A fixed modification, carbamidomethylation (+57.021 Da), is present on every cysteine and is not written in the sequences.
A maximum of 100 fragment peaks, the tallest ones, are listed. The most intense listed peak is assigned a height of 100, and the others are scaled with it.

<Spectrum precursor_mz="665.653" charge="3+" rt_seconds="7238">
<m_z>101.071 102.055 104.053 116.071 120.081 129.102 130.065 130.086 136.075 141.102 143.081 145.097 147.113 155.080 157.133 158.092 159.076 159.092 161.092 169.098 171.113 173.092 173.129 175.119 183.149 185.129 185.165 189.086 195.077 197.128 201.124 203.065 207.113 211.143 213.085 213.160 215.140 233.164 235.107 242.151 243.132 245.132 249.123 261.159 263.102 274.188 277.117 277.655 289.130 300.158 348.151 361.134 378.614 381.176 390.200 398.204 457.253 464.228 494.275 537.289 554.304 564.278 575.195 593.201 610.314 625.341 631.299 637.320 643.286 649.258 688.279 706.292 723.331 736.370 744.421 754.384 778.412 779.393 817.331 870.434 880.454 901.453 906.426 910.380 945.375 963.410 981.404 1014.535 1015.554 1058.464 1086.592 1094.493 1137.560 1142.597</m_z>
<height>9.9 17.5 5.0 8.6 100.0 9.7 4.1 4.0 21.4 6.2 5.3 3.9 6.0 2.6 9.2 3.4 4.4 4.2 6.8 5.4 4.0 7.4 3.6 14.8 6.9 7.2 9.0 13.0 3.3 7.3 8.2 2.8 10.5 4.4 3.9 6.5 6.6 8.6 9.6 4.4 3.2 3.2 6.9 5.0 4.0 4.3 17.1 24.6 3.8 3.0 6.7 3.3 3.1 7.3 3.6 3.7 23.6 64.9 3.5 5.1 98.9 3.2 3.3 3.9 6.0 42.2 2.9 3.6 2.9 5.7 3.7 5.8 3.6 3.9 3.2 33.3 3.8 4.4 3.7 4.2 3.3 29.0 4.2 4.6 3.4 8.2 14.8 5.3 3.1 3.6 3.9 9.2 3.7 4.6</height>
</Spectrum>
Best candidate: STDSSDLFGALFEAPPANR
Posterior probability: 99%
Mods: none; Formula: C87H131N23O31; Calculated monoisotopic mass: 1993.9381 Da; Matched intensity: 58%; Cleavages seen: 12 of 18; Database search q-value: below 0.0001; Observed mass: 1993.937 Da
Explained peaks:
y1: 175.119
y4: 457.253
y5: 554.304
y5++: 277.655
y6: 625.341
y7: 754.384
y8: 901.453
y9: 1014.535
y11: 1142.597
b2: 189.086
b6: 593.201
b7: 706.292
b9: 910.380
b11: 1094.493
y1-NH3: 158.092
y7-H2O: 736.370
b6-H2O: 575.195
b7-H2O: 688.279
b10-H2O: 963.410
a2: 161.092
AP-CO internal: 141.102
AL-CO internal: 157.133
AP internal: 169.098
AL internal: 185.129
DS internal: 203.065
LF-CO internal: 233.164
GAL internal: 242.151
FE-CO internal: 249.123
LF internal: 261.159
FE internal: 277.117
LFE internal: 390.200
E immonium: 102.055
F immonium: 120.081

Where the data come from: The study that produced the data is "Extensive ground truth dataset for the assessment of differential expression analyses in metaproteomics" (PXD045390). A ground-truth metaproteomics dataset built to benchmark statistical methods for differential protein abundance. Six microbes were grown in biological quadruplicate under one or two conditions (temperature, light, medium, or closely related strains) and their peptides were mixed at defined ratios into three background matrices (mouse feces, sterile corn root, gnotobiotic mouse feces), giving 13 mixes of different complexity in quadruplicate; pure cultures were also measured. The peptides result from digestion with trypsin. The instrument in this experiment was Orbitrap Exploris 480; ions were fragmented by HCD.